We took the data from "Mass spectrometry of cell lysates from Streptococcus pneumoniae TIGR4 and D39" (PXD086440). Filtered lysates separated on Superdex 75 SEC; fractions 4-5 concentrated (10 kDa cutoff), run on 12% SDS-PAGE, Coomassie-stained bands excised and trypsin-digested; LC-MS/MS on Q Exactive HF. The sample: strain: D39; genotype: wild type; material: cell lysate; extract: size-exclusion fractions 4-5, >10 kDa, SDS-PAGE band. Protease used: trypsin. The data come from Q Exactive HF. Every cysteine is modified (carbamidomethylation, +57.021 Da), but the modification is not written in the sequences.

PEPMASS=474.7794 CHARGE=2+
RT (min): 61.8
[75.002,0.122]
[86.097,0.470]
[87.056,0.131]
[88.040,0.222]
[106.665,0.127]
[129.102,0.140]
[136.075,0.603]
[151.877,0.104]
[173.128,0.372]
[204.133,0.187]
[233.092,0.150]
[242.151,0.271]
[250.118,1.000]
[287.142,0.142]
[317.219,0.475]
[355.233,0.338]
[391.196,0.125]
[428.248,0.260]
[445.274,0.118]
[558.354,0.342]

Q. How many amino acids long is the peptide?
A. The peptide has 8 residues.

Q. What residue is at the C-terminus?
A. Lysine (K).

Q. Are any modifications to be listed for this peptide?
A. Modifications to report: none.

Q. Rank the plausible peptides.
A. NYLIQLGK
Assignment confidence: 99%

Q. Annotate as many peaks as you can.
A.
ion	m/z
y2 +GK	204.133
y3 +L	317.219
y4 +Q	445.274
y5 +I	558.354
b3 +NYL	391.196
y1-H2O	129.102
y4-NH3	428.248
a1	87.056
a2	250.118
int(IQ)	242.151
int(LIQ)	355.233
imm. L/I	86.097
imm. Y	136.075